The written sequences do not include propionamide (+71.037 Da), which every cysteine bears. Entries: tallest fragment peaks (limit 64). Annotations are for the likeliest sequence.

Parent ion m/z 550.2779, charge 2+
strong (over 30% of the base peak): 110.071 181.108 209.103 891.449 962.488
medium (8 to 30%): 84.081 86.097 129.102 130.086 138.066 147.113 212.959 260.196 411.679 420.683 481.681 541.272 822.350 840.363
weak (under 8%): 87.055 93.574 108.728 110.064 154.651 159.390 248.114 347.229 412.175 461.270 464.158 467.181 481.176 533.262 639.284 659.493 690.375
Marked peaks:
y1 147.113
y2 260.196
y3 347.229
y4 461.270
y6 690.375
y9 891.449
y10 962.488
b2 209.103
b7 639.284
b9 840.363
b9²⁺ 420.683
y1-H2O 129.102
y1-NH3 130.086
b3-H2O 248.114
b9-H2O 822.350
b9-H2O²⁺ 411.679
b9-NH3²⁺ 412.175
a2 181.108
precursor-H2O²⁺ 541.272
imm. K-NH3 84.081
imm. L/I 86.097
imm. N 87.055
imm. H 110.071
Peptide call: HAGGSTQNSIK
Confidence in the match: 99%
Close rivals: nothing close
Modifications: none
Theoretical neutral mass: 1098.5418 Da
Matched intensity: 86%
Backbone bonds with an ion: 7 of 10
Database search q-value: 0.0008
From protein: Adenosine kinase (ADK, A0AAA9TAD8)
Taxon: Bos taurus
Precursor neutral mass: 1098.541 Da

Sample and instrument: The biological source of the sample is Bos taurus. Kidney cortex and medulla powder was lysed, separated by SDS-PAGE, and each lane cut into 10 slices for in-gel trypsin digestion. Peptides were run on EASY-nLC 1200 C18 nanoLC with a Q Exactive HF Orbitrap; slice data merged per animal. The sample: strain: German Holstein; material: kidney cortex and medulla; medium: total mixed ration, 15% crude protein. enzyme=trypsin. Spectrometer: Q Exactive HF.